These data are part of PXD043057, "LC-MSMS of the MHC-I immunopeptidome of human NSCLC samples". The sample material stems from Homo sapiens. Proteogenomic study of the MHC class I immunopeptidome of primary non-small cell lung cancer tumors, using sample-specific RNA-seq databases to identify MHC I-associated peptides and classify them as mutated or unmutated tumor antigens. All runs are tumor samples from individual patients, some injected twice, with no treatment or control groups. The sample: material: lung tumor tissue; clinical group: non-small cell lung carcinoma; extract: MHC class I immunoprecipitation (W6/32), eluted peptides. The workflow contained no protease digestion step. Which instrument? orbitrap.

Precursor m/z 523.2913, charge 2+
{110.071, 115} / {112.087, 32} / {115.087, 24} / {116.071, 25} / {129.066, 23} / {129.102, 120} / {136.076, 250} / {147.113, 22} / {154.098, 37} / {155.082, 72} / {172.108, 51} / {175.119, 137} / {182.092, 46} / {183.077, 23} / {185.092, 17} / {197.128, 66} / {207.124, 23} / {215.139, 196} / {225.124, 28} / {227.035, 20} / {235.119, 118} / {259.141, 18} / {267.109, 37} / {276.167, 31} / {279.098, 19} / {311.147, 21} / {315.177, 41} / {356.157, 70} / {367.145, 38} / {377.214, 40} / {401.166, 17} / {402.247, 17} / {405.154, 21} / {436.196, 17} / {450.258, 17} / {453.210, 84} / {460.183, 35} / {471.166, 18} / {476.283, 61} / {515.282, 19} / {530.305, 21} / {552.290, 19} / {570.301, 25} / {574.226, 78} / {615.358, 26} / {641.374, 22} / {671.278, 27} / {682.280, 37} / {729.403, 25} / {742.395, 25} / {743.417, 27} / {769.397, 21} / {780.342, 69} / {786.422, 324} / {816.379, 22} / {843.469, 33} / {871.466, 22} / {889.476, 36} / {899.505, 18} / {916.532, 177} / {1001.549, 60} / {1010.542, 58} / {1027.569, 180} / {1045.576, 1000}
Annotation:
175.119 y1 +R
276.167 y2 +T
377.214 y3 +T
476.283 y4 +V
916.532 y8
570.301 b5
871.466 b8 +VTT
259.141 y2-NH3
615.358 y5-NH3
729.403 y6-NH3
786.422 y7-NH3
899.505 y8-NH3
450.258 y8-NH3++
225.124 b2-H2O
552.290 b5-H2O
215.139 a2
843.469 a8
1045.576 parent
112.087 imm(R-NH3)
Possible sequences:
1) EIGNRVTTR [0.99]
Elemental formula: C42H76N16O15; Calculated mass: 1044.5676 Da; Matched intensity: 50%; Backbone bonds with an ion: 5 of 8; From protein: G2/mitotic-specific cyclin-B2 (CCNB2, O95067); Residues: 37-45; Measured neutral mass: 1044.568 Da